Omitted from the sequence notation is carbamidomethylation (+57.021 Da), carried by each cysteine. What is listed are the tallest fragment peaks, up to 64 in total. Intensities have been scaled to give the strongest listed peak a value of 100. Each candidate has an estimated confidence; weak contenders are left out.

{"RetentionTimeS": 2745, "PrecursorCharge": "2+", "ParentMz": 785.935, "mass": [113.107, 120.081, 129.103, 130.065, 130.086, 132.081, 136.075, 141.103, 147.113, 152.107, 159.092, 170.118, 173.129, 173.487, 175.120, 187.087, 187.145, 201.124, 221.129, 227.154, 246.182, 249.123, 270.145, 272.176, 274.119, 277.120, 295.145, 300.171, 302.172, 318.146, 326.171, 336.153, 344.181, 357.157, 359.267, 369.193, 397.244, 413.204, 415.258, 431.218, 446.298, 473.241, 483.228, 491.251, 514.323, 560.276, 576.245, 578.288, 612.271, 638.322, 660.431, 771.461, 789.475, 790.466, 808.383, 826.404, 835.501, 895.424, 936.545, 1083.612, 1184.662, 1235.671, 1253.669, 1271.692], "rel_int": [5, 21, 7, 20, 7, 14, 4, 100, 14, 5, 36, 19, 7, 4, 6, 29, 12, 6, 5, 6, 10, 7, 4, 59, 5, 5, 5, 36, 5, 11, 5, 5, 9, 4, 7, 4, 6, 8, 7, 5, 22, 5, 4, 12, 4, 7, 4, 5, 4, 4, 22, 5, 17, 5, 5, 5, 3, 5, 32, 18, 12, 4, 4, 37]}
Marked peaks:
147.113 y1
246.182 y2
359.267 y3
446.298 y4
660.431 y5
789.475 y6
936.545 y7
1083.612 y8
1184.662 y9
1271.692 y10
300.171 b2
129.103 y1-H2O
130.086 y1-NH3
771.461 y6-H2O
369.193 b3-H2O
272.176 a2
173.129 int SL-CO
201.124 int SL
221.129 int TF-CO
249.123 int TF
274.119 int WS
277.120 int FE
295.145 int FF
302.172 int K[+86.0368]S
326.171 int EK[+86.0368]-H2O
344.181 int EK[+86.0368]
397.244 int K[+86.0368]SL-H2O
413.204 int EK[+86.0368]S-H2O
415.258 int K[+86.0368]SL
431.218 int EK[+86.0368]S
473.241 int FEK[+86.0368]-H2O
483.228 int STFF
491.251 int FEK[+86.0368]
514.323 int K[+86.0368]SLV
578.288 int FEK[+86.0368]S
638.322 int FFEK[+86.0368]
120.081 immonium F
159.092 immonium W
Call: LWSTFFEK[+86.0368]SLVK
Posterior probability: 0.90
Elemental formula: C77H115N15O20; Share of listed intensity explained: 62%; Source protein: aldose reductase (Akr1b10, Q8BIV6); Protein positions: 79-90; Species: Mus musculus

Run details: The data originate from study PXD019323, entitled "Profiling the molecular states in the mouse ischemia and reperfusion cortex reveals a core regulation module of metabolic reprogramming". The origin of the sample is Mus musculus. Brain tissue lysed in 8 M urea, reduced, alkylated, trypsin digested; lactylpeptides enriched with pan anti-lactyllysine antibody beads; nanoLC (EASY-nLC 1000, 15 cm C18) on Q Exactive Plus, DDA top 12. Digestion was done with trypsin. These are HCD spectra acquired on Q Exactive Plus.